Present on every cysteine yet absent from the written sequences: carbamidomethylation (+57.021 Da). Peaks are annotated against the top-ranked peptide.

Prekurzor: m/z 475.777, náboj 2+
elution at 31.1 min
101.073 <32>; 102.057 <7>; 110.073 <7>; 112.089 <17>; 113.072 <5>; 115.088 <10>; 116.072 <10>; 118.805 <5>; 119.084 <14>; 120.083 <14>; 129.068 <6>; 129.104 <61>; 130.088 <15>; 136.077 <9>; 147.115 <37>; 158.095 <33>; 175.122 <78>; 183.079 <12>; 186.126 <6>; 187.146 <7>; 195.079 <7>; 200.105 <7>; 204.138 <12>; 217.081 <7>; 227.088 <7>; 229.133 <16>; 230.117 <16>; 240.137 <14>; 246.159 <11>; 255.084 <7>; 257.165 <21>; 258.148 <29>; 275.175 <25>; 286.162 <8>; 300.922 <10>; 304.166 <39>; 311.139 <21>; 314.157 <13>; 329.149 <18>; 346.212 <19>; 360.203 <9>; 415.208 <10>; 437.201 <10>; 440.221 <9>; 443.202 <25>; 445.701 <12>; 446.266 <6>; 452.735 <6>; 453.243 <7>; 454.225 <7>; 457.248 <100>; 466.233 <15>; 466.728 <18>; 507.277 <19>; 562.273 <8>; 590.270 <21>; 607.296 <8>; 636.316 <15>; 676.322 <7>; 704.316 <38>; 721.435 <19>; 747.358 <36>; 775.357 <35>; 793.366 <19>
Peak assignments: 147.115 -> y_1 +K, 204.138 -> y_2 +G, 446.266 -> y_4 +LE, 721.435 -> y_6 +FK, 230.117 -> b_2 +TQ, 129.104 -> y_1-H2O, 130.088 -> y_1-NH3, 186.126 -> y_2-H2O, 101.073 -> immonium Q, 102.057 -> immonium E, 120.083 -> immonium F
ID: TQFKLEGK
Probability correct: 0.90
Next best: n/a
Modified residues: none | Chemical formula: C43H71N11O13 | Theoretical neutral mass: 949.5233 Da | Neutral mass: 949.539 Da | Residues whose order the peaks leave open: T1-Q2, F3-K4, L5-E6

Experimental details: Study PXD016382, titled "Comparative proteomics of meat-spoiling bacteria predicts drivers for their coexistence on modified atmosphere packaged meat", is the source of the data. Conditions of this sample: material: bacterial cells; medium: meat simulation medium; time: exponential growth phase. The protease used was trypsin. The mass spectrometer used was Q Exactive HF-X, with HCD as the fragmentation method.